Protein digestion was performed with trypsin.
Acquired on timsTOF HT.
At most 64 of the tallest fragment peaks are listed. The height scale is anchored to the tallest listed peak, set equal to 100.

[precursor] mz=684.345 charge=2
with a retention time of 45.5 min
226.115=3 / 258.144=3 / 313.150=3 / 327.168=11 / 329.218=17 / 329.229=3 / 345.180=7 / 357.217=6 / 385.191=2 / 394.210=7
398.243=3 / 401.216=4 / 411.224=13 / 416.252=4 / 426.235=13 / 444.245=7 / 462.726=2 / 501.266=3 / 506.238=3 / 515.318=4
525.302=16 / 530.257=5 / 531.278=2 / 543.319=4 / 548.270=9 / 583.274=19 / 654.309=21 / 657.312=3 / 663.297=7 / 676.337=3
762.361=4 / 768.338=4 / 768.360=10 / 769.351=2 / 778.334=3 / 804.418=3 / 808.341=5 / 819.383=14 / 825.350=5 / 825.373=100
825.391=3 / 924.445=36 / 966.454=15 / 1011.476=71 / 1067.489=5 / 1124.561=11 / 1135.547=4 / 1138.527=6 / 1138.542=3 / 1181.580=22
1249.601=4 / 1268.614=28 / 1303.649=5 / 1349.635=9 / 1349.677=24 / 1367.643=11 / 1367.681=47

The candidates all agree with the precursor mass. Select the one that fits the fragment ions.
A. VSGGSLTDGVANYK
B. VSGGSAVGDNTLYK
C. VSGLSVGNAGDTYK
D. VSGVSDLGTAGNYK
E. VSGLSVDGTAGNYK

Pick C, VSGLSVGNAGDTYK. Ion matches (b and y): 4 for A, 3 for B, 15 for C, 3 for D and 11 for E.

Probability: 0.99
Peak assignments: 825.373 = y8 | 1011.476 = y10 | 1367.681 = precursor | 924.445 = y9 | 1268.614 = y13 | 1181.580 = y12 | 654.309 = y6 | 583.274 = y5 | 329.218 = a4 | 525.302 = b6-H2O | 426.235 = b5-H2O | 411.224 = y3 | 1124.561 = y11 | 768.360 = y7 | 444.245 = b5 | 345.180 = int(SGLS) | 357.217 = b4 | 808.341 = y8-NH3 | 543.319 = b6 | 416.252 = a5 | 515.318 = a6 | 258.144 = int(SGL) | 506.238 = y10++ | 462.726 = y9++